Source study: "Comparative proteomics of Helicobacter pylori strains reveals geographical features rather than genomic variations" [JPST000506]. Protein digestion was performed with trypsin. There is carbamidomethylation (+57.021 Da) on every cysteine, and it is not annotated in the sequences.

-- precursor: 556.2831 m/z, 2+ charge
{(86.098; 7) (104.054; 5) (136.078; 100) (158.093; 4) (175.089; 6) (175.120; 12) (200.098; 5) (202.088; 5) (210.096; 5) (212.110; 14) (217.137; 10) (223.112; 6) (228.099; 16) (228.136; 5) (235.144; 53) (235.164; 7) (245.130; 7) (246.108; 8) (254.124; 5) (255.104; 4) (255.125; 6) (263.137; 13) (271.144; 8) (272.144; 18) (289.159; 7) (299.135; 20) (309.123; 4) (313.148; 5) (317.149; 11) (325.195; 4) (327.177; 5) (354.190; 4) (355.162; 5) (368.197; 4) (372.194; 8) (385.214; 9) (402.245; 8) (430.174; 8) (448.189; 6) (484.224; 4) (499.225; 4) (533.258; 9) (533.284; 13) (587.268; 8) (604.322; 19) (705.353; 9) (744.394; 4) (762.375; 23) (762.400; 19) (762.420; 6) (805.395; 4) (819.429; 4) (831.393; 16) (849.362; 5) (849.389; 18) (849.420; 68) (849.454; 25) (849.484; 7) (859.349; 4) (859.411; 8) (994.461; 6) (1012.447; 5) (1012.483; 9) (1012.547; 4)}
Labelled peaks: 136.078 -> Imm-Y, 849.420 -> y8, 235.144 -> a2, 762.400 -> y7, 604.322 -> y5, 228.099 -> internal SGT-H2O, 533.284 -> y4, 263.137 -> b2, 175.120 -> y1, 1012.483 -> y9, 385.214 -> y3-NH3, 246.108 -> internal SGT, 402.245 -> y3, 245.130 -> b2-H2O, 289.159 -> y2, 86.098 -> Imm-L/I, 994.461 -> y9-H2O, 104.054 -> Imm-M, 158.093 -> y1-NH3, 805.395 -> b8-H2O
Candidate: VYSGTAMLNR, probability 99%
PTMs: none; Formula: C47H78N14O15S; Theoretical neutral mass: 1110.5492 Da; Precursor error: +2.2 ppm; Cleavages seen: 8 of 9; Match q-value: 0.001; Order taken from the database: G4-T5